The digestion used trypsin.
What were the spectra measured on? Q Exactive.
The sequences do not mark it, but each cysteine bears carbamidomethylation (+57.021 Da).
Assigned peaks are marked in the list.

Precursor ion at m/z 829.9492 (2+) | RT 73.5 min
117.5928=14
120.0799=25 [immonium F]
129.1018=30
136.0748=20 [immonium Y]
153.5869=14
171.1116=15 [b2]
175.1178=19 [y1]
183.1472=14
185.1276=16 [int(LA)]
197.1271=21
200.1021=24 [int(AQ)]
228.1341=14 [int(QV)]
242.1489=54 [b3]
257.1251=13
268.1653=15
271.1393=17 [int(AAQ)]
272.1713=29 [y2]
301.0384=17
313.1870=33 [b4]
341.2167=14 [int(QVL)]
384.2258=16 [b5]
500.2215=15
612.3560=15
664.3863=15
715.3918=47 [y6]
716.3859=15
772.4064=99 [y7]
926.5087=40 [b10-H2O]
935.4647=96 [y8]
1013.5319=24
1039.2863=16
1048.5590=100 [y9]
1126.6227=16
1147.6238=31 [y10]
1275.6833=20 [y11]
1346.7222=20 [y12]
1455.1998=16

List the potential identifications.
#1 GLAAAQVLYGPAFQPR | 99%

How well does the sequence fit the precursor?
That is an error of -6.1 ppm, since the calculated m/z is 829.9543.